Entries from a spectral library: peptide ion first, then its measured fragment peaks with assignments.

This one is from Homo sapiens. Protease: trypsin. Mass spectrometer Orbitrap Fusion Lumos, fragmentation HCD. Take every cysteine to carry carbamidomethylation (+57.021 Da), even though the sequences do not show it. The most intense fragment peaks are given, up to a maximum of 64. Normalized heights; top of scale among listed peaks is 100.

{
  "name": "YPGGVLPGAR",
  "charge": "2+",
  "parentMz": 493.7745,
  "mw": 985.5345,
  "Mz": [412.243,726.426,400.231,513.315,136.076,233.129,669.405,823.478,311.172,261.124,683.267,424.256,283.177,683.391,612.383,155.082,481.208,346.176,539.331,175.119,446.240,212.103,285.657,796.351,474.235,383.204,328.202,587.319,596.235,473.254,396.261,364.187,129.102,318.145,277.155,485.263,375.167,559.324,201.123,570.306,249.160,307.144,120.081,127.087,303.178,173.128,147.044,147.113,171.076,246.127,394.176,417.235,143.118,347.172,110.071,133.043,250.139,465.246,401.186,431.266],
  "rel": [100,69,30,22,19,15,15,14,11,9,9,7,5,5,5,5,4,4,4,4,4,4,3,3,3,3,3,3,3,3,3,3,3,3,2,2,2,2,2,2,2,2,2,1,1,1,1,1,1,1,1,1,1,1,1,1,1,1,1,1],
  "ann": ["y(9)^2","y(8)","y(4)","y(5)","imm Y","a(2)","y(7)","y(9)","int PGGV","b(2)","","int PGGVL","","","y(6)","int PG","","","","y(1)","a(5)","int PGG","","","b(5)","y(4)-NH3","","b(6)","","","","","","b(3)","","precursor-NH3^2","b(4)","a(6)","","","","","","int PG-CO","y(3)","","","","","","","","","a(4)","","","","","",""]
}
Conf.: secure, 99%

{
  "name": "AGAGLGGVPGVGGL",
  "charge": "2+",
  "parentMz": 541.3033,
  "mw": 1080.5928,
  "Mz": [499.288,132.102,565.309,583.320,136.076,189.124,555.325,246.145,737.395,836.463,311.172,120.081,481.277,254.150,950.505,646.331,342.214,143.118,370.209,466.241,225.066,538.299,155.082,368.194,812.455,893.484,484.256,470.237,343.198,536.309,325.188,809.393,649.392,173.129,424.256,257.125,228.134,201.124,129.102,260.197,494.273,467.261,147.113,512.284,396.225,808.467,456.256,694.389,299.172,226.155,187.144,754.388,110.071,175.119,781.404,719.383,410.240,215.139,409.221,618.337,171.113,345.214,524.282,818.452],
  "rel": [100,26,23,20,20,19,19,18,14,12,12,11,10,10,10,10,9,8,7,7,7,7,6,6,6,6,5,5,5,5,5,5,5,4,4,4,4,4,4,4,4,4,4,4,3,3,3,3,3,3,3,3,3,3,3,3,3,3,3,3,3,3,3,3],
  "ann": ["y(6)","y(1)","b(8)-H2O","b(8)","","y(2)","a(8)","y(3)","b(10)","b(11)","int GGVP","","","int GVP","b(13)","","a(5)","","b(5)","b(7)-H2O","","","int PG","int PGVGG","","b(12)","b(7)","","","","","","","","","b(4)","y(3)-H2O","","","","","","","","","a(11)","a(7)","","int GAGL","","","","","","","b(10)-H2O","","","b(6)-H2O","","y(2)-H2O","y(4)","","b(11)-H2O"]
}
Conf.: secure, 99%

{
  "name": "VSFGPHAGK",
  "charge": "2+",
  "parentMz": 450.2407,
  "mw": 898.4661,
  "Mz": [800.405,566.305,713.373,120.081,365.193,143.118,159.113,187.108,729.378,509.284,686.383,559.309,357.191,145.097,207.113,567.276,171.076,129.102,539.282,400.706,640.378,147.113,175.119,510.246,110.071,597.278,275.172,783.399,412.230,590.777,616.329,454.193,527.294,128.071,127.087,163.108,532.309,397.208,169.097,753.462,363.178,215.103,130.086,143.081,315.185,629.363,171.113,576.780,155.082,235.119,548.295,364.696,526.243,537.279,461.273,615.323,439.210,255.145,204.134,482.252,233.165,541.299,695.363,283.656],
  "rel": [100,83,83,62,61,52,48,48,38,36,33,29,29,29,26,25,22,22,21,20,20,20,19,19,18,18,17,17,17,16,16,15,15,15,13,13,13,12,12,12,12,11,11,11,11,11,10,10,10,9,9,9,8,8,8,8,8,8,8,8,7,7,7,7],
  "ann": ["y(8)","y(6)","y(7)","imm F","","","a(2)","b(2)","","y(5)","","","y(7)^2","","","","","y(1)-H2O","","y(8)^2","","y(1)","","","imm H","","y(3)","","y(4)","","","","","","int GP-CO","","","","b(2)-H2O","","int GPHA","","y(1)-NH3","","","","","","int GP","int PH","","","","","","","int FGPH","y(5)^2","y(2)","","","","","y(6)^2"]
}
Conf.: secure, 99%